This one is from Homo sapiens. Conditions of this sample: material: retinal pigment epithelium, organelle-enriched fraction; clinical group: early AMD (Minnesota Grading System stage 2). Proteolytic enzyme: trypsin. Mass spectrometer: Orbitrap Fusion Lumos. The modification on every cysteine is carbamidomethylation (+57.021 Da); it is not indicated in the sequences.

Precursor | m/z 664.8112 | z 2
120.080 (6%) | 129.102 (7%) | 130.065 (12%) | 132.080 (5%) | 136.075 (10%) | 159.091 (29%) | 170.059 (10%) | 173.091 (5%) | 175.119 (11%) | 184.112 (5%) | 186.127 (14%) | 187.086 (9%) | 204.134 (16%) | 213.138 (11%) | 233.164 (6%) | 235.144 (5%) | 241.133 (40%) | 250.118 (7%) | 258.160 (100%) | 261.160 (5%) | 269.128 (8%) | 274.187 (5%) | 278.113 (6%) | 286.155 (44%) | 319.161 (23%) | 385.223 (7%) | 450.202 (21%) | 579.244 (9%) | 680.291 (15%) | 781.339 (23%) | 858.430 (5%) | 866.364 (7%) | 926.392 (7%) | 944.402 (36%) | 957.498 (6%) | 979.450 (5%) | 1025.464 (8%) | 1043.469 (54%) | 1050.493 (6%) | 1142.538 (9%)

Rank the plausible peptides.
WVVYTTEMN[+0.9840]GK, high

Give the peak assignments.
y(1)-H2O 129.102; imm Y 136.075; imm W 159.091; y(2) 204.134; a(2) 258.160; b(2) 286.155; y(3) 319.161; b(3) 385.223; y(4) 450.202; y(5) 579.244; y(6) 680.291; y(7) 781.339; y(8)-H2O 926.392; y(8) 944.402; y(9)-H2O 1025.464; y(9) 1043.469; y(10) 1142.538

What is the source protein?
NADH dehydrogenase [ubiquinone] 1 alpha subcomplex subunit 12 (NDUFA12, Q9UI09), residues 61 to 71.

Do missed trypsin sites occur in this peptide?
None.

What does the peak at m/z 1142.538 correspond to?
The peak at m/z 1142.538 belongs to y(10), i.e. the last 10 residues (VVYTTEMNGK), charge 1+.

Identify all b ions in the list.
b2 and b3.